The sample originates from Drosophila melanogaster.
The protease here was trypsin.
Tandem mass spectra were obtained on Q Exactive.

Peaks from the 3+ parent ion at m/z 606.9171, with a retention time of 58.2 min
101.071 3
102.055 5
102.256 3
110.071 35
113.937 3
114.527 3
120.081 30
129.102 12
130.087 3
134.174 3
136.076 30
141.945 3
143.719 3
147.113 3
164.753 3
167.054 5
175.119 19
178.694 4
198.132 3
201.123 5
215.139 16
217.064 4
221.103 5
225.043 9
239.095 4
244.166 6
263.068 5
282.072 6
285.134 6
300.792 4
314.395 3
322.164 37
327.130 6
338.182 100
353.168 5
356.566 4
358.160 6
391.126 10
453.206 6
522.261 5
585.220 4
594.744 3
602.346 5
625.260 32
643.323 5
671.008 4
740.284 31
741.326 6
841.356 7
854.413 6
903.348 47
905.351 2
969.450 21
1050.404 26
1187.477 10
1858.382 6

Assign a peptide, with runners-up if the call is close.
M(+15.99)DQLQHFYDGDDYR
Chance of being right: 0.99

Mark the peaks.
101.07 is imm. Q, 110.07 is imm. H, 120.08 is imm. F, 136.08 is imm. Y, 175.12 is y1, 263.07 is b2, 285.13 is internal-HF, 327.13 is b3-CH4SO, 338.18 is y2, 391.13 is b3, 453.21 is y3, 625.26 is y5, 740.28 is y6, 903.35 is y7, 1050.40 is y8, 1187.48 is y9